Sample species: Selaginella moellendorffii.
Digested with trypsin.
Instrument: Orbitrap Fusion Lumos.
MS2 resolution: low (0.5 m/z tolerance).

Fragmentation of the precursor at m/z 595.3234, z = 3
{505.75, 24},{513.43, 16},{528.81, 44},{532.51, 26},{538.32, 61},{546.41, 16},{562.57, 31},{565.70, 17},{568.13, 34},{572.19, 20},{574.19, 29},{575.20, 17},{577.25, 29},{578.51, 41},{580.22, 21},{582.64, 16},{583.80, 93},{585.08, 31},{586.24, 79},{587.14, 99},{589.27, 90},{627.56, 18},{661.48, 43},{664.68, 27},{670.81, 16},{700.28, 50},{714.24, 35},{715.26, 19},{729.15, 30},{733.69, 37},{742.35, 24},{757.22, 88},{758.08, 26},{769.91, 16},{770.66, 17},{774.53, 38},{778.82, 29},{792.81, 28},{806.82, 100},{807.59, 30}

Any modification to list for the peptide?
Modifications to report: none.

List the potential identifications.
  ATVNAKPSLQINADDVK (very strong, 99%)

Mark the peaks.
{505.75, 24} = unknown,{513.43, 16} = unknown,{528.81, 44} = unknown,{532.51, 26} = unknown,{538.32, 61} = y_15(3+),{546.41, 16} = unknown,{562.57, 31} = b_11(2+),{565.70, 17} = unknown,{568.13, 34} = unknown,{572.19, 20} = unknown,{574.19, 29} = unknown,{575.20, 17} = unknown,{577.25, 29} = unknown,{578.51, 41} = unknown,{580.22, 21} = unknown,{582.64, 16} = unknown,{583.80, 93} = unknown,{585.08, 31} = unknown,{586.24, 79} = unknown,{587.14, 99} = unknown,{589.27, 90} = unknown,{627.56, 18} = unknown,{661.48, 43} = y_6,{664.68, 27} = y_12(2+),{670.81, 16} = unknown,{700.28, 50} = y_13(2+),{714.24, 35} = unknown,{715.26, 19} = unknown,{729.15, 30} = unknown,{733.69, 37} = unknown,{742.35, 24} = unknown,{757.22, 88} = y_14(2+),{758.08, 26} = unknown,{769.91, 16} = b_15(2+),{770.66, 17} = unknown,{774.53, 38} = y_7,{778.82, 29} = unknown,{792.81, 28} = unknown,{806.82, 100} = y_15(2+),{807.59, 30} = unknown

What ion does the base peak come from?
The m/z 806.82 peak is y_15(2+), meaning the last 15 residues (VNAKPSLQINADDVK), charge 2+.

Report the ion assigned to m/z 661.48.
m/z: 661.48 | Ion: y_6 | Description: the last 6 residues (NADDVK), charge 1+

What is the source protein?
Uncharacterized protein (SELMODRAFT_64073, D8R0R6), residues 392 to 408 (other genes whose proteins hold it: 1).